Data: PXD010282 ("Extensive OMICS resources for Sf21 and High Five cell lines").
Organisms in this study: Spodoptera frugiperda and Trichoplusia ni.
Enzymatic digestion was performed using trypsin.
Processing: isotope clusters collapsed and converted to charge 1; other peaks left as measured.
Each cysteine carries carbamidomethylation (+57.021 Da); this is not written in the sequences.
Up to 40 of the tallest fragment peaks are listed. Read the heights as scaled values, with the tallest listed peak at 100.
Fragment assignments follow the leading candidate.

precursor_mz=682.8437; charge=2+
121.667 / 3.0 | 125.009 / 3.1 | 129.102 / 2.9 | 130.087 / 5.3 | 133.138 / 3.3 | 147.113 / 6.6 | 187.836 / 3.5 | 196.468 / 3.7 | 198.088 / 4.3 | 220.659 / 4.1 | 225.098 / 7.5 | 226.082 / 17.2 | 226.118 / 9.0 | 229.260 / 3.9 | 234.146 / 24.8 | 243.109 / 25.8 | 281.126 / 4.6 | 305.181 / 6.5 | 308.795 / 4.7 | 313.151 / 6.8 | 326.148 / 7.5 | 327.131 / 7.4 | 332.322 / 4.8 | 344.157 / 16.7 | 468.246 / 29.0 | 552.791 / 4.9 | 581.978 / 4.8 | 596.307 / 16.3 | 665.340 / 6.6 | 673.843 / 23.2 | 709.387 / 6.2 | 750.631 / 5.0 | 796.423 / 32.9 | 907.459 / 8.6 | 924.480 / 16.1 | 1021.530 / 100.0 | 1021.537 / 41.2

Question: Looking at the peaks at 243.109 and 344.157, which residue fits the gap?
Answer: The distance between the peaks is 101.048, which fits the residue mass of threonine (T), 101.048.

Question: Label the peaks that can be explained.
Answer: 147.113: y1 | 234.146: y2 | 305.181: y3 | 468.246: y4 | 596.307: y5 | 709.387: y6 | 796.423: y7 | 924.480: y8 | 1021.530: y9 | 243.109: b2 | 344.157: b3 | 129.102: y1-H2O | 130.087: y1-NH3 | 907.459: y8-NH3 | 552.791: y10-H2O 2+ | 225.098: b2-H2O | 226.082: b2-NH3 | 326.148: b3-H2O | 327.131: b3-NH3 | 673.843: precursor-H2O 2+ | 226.118: internal PQ | 313.151: internal NTP

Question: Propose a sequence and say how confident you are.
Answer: QNTPQSLQYASK, probability 99%

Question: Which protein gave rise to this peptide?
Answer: Pentatricopeptide repeat-containing protein 2, mitochondrial-like (LOC113504744, A0A7E5WRQ0, Trichoplusia ni), residues 202 to 213.

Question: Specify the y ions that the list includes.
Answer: y1, y2, y3, y4, y5, y6, y7, y8 and y9.

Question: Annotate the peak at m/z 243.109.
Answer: Assignment for m/z 243.109: b2, i.e. the first 2 residues (QN), charge 1+.